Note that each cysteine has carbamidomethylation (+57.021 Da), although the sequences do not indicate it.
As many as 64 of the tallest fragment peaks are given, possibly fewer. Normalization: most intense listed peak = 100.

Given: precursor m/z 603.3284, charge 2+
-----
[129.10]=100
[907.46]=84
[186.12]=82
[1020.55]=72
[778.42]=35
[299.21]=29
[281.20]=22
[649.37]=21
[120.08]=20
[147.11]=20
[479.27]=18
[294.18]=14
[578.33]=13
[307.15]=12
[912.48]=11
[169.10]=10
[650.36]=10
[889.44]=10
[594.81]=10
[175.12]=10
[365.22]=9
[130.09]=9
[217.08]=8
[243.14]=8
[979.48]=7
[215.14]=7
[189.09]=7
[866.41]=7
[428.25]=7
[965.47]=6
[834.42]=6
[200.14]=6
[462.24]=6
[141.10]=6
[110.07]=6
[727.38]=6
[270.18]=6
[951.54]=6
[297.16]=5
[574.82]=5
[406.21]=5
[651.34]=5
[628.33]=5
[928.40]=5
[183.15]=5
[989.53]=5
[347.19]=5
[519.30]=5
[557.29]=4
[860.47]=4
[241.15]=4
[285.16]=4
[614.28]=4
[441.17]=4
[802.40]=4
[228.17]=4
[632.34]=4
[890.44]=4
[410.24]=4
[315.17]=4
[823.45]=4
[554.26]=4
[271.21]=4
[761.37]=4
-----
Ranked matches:
#1 GKIEEAVNAFK, 99%
Matched intensity: 78% | Cleavages seen: 10 of 10 | Taxon: Homo sapiens | Order not shown by the fragments: none
Peaks accounted for: y1-H2O at 129.10; y8 at 907.46; b2 at 186.12; y9 at 1020.55; y7 at 778.42; b3 at 299.21; b3-H2O at 281.20; y6 at 649.37; F immonium at 120.08; y1 at 147.11; y4 at 479.27; y2 at 294.18; y5 at 578.33; b9 at 912.48; b2-NH3 at 169.10; y8-H2O at 889.44; precursor-NH3(2+) at 594.81; y3 at 365.22; y1-NH3 at 130.09; IE internal at 243.14; IE-CO internal at 215.14; b4 at 428.25; y4-NH3 at 462.24; y10(2+) at 574.82; b6 at 628.33; b5 at 557.29; AVN internal at 285.16; y6-NH3 at 632.34; y8-NH3 at 890.44; b4-H2O at 410.24; a3 at 271.21
Further peaks fit a co-eluting peptide: SSEHINEGETAMLVCK [z=3] - y2 at 307.15; y3 at 406.21; b4 at 441.17; y4 at 519.30; b5 at 554.26

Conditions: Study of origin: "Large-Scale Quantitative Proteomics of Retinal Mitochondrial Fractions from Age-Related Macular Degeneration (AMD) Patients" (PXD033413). The sample was obtained from Homo sapiens. The sample: material: retinal pigment epithelium, organelle-enriched fraction; clinical group: early AMD (Minnesota Grading System stage 2). Protease used: trypsin. Instrument = Orbitrap Fusion Lumos.